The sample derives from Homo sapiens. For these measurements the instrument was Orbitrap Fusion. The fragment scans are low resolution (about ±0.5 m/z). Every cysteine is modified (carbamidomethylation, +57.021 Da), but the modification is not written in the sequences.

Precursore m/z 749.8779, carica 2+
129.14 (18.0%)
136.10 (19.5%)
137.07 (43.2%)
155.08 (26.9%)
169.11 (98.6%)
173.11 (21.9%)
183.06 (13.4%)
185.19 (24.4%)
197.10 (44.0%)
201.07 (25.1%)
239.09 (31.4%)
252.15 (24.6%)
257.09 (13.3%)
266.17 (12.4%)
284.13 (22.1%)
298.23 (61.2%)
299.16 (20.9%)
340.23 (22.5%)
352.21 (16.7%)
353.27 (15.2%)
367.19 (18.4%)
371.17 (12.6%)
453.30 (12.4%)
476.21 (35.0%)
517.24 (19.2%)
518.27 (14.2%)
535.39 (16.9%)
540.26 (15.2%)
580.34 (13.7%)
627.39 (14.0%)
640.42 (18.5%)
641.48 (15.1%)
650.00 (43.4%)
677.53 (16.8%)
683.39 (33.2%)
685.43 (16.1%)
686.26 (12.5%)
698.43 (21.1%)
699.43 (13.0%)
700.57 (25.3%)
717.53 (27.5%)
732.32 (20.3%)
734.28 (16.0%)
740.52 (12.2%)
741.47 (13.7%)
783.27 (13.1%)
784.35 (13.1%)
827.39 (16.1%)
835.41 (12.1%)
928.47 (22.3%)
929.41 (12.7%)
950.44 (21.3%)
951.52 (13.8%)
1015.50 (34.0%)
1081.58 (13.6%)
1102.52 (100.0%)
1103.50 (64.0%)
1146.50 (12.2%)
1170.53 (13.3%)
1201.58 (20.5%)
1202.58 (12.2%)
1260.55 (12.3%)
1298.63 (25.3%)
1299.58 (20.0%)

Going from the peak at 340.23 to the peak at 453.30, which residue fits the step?
The gap is 113.07, which matches leucine or isoleucine (L/I), residue mass 113.08.

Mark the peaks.
137.07 is y1-H2O; 155.08 is y1; 173.11 is a2; 183.06 is b2-H2O; 201.07 is b2; 266.17 is y2-NH3; 298.23 is b3; 340.23 is y3; 453.30 is y4; 540.26 is y5; 627.39 is y6; 650.00 is y13 2+; 698.43 is y7; 783.27 is b8-H2O; 827.39 is y8; 928.47 is y9; 929.41 is y9 isotope; 1015.50 is y10; 1102.52 is y11; 1103.50 is y11 isotope; 1201.58 is y12; 1202.58 is y12 isotope; 1298.63 is y13; 1299.58 is y13 isotope

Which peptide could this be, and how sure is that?
#1 AEPVSSTEASSLGQK[Label:13C(6)15N(2)], probability 99%

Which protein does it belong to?
G protein-regulated inducer of neurite outgrowth 1 (GPRIN1, Q7Z2K8), residues 752 to 766.

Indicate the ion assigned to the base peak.
m/z 1102.52 is labelled y11, which refers to the last 11 residues (SSTEASSLGQK), charge 1+.